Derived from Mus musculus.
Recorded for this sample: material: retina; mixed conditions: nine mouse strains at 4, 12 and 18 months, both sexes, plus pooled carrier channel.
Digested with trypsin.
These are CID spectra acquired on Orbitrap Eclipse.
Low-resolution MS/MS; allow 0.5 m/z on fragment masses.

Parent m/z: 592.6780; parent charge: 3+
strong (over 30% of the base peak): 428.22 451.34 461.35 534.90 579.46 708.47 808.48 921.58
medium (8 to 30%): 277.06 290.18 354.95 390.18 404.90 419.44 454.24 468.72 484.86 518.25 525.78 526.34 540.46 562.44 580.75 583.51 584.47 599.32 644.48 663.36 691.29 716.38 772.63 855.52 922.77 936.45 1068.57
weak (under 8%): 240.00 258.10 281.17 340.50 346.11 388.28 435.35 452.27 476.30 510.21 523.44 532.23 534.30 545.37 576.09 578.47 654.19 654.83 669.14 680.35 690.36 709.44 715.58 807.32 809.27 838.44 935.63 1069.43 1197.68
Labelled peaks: {"461.35": "b5²⁺", "451.34": "y1", "534.90": "b6²⁺", "921.58": "b5", "808.48": "b4", "579.46": "y2", "708.47": "y3", "428.22": "y4²⁺", "404.90": "b4²⁺", "1068.57": "b6", "599.32": "b7²⁺", "663.36": "b8²⁺ or y8²⁺", "855.52": "y4", "419.44": "y4-H2O²⁺", "525.78": "b6-H2O²⁺", "922.77": "b5 M+1", "484.86": "y5²⁺", "562.44": "y2-NH3", "290.18": "y2²⁺", "354.95": "y3²⁺", "1069.43": "b6 M+1", "1197.68": "b7", "838.44": "y4-NH3", "680.35": "b3", "709.44": "y3 M+1", "690.36": "y3-H2O"}
Peptide: [TMTpro]-FDLQLFEQK[TMTpro] (confidence 0.99)
Formula: C71[13C]14H132N14[15N]4O22; Theoretical neutral mass: 1775.0115 Da; Precursor error: +0.4 ppm; Bonds covered: 6 of 8; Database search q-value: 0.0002; Observed mass: 1775.012 Da; Stretches of unproven order: F1-L3